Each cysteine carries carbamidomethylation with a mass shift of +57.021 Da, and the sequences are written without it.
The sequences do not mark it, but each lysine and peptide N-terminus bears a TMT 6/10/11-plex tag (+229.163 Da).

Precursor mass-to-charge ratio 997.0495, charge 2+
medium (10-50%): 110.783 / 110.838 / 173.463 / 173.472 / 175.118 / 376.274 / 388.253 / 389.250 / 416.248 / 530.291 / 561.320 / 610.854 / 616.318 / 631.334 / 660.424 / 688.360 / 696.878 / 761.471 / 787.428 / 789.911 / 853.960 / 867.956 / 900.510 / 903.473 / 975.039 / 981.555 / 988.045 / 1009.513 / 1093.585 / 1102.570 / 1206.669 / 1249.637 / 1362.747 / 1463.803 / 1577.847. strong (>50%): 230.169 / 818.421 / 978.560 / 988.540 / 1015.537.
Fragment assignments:
- y1, 175.118
- y3, 389.250
- y8, 978.560
- y9, 1093.585
- y10, 1206.669
- y13, 1463.803
- y14, 1577.847
- b1, 416.248
- b2, 530.291
- b3, 631.334
- b4, 688.360
- b5, 787.428
- b6, 900.510
- b7, 1015.537
- b8, 1102.570
- b9, 1249.637
- a1, 388.253
- prec-H2O(2+), 988.045
- prec-NH3(2+), 988.540
- whole tag, 230.169
Suggested sequence: WNTGVLDSFLIEITR (prob. 99%)
Mods: only the fixed ones; Precursor error: -1.9 ppm; Intensity explained: 60%; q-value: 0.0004; Neutral mass: 1992.084 Da; Order not fixed by the main ion series: L10-E12, I13-T14

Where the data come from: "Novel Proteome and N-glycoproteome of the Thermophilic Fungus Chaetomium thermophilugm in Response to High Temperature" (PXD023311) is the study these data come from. The sample under study is from Thermochaetoides thermophila. Conditions of this sample: strain: CGMCC 3.17990; material: mycelium; medium: CCM medium; time: 3 days growth; temperature: 30, 50 and 55 °C mixed in one TMT set; fraction: 2. The proteins were cleaved with trypsin. The fragmentation method was HCD, and the measurements were made on Q Exactive Plus.